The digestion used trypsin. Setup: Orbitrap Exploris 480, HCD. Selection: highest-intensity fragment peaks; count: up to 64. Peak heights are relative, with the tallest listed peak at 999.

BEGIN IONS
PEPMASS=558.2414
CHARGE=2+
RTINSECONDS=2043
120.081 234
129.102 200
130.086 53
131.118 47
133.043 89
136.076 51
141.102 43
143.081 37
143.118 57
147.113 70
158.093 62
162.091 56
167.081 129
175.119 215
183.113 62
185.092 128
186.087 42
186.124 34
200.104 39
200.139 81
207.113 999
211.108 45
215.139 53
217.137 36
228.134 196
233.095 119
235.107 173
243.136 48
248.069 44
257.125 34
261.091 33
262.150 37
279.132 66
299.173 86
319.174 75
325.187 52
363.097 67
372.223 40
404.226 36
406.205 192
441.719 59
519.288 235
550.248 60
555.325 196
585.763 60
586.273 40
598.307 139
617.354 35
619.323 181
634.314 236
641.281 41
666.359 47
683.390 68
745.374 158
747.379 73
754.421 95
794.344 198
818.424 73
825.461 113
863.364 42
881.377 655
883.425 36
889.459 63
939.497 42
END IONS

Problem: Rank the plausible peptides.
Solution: SFSC[Carbamidomethyl]DLSGSR
Chance of being right: 0.99

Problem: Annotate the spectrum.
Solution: 175.119 is y(1), 262.150 is y(2), 319.174 is y(3), 406.205 is y(4), 519.288 is y(5), 634.314 is y(6), 794.344 is y(7), 881.377 is y(8), 235.107 is b(2), 158.093 is y(1)-NH3, 863.364 is y(8)-H2O, 207.113 is a(2), 248.069 is int(SC[Carbamidomethyl]), 363.097 is int(SC[Carbamidomethyl]D), 120.081 is imm(F), 133.043 is imm(C(cam))